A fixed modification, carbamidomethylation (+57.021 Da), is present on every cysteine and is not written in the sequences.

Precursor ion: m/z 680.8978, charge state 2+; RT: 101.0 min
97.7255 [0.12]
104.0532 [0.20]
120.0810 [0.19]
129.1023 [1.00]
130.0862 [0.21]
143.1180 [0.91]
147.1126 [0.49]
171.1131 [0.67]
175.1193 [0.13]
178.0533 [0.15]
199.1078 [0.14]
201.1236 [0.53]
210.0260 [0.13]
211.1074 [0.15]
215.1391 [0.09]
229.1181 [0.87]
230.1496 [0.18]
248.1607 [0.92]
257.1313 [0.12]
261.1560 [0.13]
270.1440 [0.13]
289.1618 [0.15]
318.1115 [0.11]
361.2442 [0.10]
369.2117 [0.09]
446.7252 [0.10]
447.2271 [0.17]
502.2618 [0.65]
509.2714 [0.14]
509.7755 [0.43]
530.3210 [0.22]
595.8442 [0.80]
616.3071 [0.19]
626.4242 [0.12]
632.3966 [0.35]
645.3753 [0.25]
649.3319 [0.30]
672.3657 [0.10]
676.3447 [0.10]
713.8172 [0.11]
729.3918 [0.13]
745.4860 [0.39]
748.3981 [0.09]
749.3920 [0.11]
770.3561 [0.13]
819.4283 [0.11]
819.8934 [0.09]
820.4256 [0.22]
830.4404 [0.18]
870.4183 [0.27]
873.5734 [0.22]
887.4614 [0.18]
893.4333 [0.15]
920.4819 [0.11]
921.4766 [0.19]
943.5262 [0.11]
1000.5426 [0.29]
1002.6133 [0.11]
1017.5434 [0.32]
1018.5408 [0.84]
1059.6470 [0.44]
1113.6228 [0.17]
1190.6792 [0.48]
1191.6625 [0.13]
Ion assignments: y1 +K at 147.1126; y2 +T at 248.1607; y3 +I at 361.2442; y6 +GTL at 632.3966; y7 +I at 745.4860; y8 +K at 873.5734; y9 +E at 1002.6133; y10 +G at 1059.6470; y10++ at 530.3210; y11 +M at 1190.6792; y11++ at 595.8442; y12++ +V at 645.3753; b2 +AV at 171.1131; b6 at 616.3071; b7 +I at 729.3918; b9 +GT at 887.4614; b10 +L at 1000.5426; b11 +I at 1113.6228; y1-H2O at 129.1023; y1-NH3 at 130.0862; y2-H2O at 230.1496; a2 at 143.1180; internal TL at 215.1391; internal MGE at 318.1115; M immonium at 104.0532
Likeliest peptide: AVMGEKIGTLITK - almost certain, 99%
Mods: none | Explained intensity: 52% | Backbone bonds with an ion: 11 of 12 | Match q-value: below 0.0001 | Taxon: Staphylococcus aureus | Neutral mass: 1359.781 Da | Residues the ladder does not order: G8-T9
Looks chimeric with: EVIPTAVFPGSNK/2 at m/z 679.87, with b2 at 229.1181; y2 at 261.1560; y5 at 502.2618; y6 at 649.3319; y7 at 748.3981; y8 at 819.4283; y9 at 920.4819

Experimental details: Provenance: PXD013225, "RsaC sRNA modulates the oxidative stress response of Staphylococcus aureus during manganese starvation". Material from Staphylococcus aureus was analysed. Enzyme used for proteolysis: trypsin.